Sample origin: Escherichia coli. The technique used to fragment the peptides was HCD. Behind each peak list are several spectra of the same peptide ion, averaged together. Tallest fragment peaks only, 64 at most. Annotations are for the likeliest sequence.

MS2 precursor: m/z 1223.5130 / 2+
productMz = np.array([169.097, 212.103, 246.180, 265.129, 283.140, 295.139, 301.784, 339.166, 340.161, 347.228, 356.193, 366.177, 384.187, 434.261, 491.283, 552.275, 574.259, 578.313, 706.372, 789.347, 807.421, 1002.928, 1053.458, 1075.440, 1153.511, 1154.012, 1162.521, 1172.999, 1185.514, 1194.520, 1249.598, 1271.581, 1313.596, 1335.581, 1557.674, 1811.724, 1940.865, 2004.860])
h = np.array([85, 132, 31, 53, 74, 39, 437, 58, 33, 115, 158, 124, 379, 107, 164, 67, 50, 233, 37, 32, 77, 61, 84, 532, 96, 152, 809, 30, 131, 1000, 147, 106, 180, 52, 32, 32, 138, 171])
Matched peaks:
169.097,b2
246.180,y2
265.129,b3-H2O
283.140,b3
347.228,y3
356.193,a4
366.177,b4-H2O
384.187,b4
434.261,y4
491.283,y5
552.275,b6
578.313,y6
706.372,y7
807.421,y8
1249.598,y13-CH4SO
1313.596,y13
ID: APNTPAS(ph)GANGDGSM(ox)SQTQSGSTVK
Confidence in the match: 35%
Next best: APNTPASGANGDGSM(ox)S(ph)QTQSGSTVK (prob. 35%); APNTPASGANGDGS(ph)M(ox)SQTQSGSTVK (prob. 25%)
Positional isomers that this scan does not fully resolve.